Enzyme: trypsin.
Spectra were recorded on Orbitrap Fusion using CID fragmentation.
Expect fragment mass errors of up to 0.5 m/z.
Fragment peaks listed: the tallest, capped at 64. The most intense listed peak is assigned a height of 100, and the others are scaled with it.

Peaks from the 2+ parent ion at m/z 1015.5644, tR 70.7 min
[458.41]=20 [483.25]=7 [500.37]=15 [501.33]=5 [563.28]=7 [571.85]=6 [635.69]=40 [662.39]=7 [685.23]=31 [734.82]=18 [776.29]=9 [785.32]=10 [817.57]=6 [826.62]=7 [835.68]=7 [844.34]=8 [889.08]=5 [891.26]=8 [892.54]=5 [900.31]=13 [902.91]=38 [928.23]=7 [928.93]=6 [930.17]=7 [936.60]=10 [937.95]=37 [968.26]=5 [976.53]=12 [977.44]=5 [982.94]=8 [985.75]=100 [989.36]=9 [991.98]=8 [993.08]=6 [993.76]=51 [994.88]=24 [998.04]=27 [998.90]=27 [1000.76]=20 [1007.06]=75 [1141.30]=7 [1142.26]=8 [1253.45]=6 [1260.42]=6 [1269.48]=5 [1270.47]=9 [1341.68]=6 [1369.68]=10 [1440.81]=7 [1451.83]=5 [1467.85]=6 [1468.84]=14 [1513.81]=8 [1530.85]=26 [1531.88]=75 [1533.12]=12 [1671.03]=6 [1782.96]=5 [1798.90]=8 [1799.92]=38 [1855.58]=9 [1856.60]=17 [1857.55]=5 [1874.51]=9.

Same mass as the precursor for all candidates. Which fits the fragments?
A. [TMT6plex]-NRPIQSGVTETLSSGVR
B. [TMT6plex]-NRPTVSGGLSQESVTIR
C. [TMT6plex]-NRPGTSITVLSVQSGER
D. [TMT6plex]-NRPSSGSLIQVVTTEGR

D

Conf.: very strong, 99%
Ion assignments: b10^2 at 635.69; b11^2 at 685.23; y15 at 1530.85; b12^2 at 734.82; b2 at 500.37; b15^2 at 900.31; b13^2 at 785.32; y15-17 at 1513.81; b15 at 1798.90; b2-17 at 483.25; y6 at 662.39; y5 at 563.28; b12 at 1467.85; b2 iso1 at 501.33